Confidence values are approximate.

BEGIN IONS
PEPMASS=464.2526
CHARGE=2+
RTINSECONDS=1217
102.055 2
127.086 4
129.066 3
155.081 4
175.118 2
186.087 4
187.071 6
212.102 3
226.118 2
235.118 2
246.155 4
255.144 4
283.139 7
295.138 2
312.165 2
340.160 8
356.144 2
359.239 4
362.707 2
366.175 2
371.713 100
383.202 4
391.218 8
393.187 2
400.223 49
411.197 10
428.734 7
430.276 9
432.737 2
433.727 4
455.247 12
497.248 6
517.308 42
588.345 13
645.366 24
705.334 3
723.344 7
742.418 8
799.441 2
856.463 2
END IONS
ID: AGGPGASALAR (prob. 0.99)
PTMs: none; Formula: C38H66N14O13; Mass error: -2.9 ppm; Precursor neutral mass: 926.491 Da
Annotated peaks: 371.713 = y8(2+), 400.223 = y9(2+), 517.308 = y5, 645.366 = y7, 588.345 = y6, 455.247 = parent-H2O(2+), 411.197 = b6, 430.276 = y4, 391.218 = y9-H2O(2+), 742.418 = y8, 340.160 = b5, 283.139 = b4, 428.734 = y10(2+), 255.144 = a4, 186.087 = b3, 383.202 = a6, 359.239 = y3, 155.081 = internal GP, 246.155 = y2, 127.086 = internal GP-CO, 212.102 = internal GGP, 129.066 = b2, 175.118 = y1, 799.441 = y9, 362.707 = y8-H2O(2+), 312.165 = a5, 856.463 = y10, 393.187 = b6-H2O, 226.118 = internal PGA

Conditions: Experimental condition: run type: standard. MS/MS fragmentation: HCD. These are synthetic peptides, not a digest.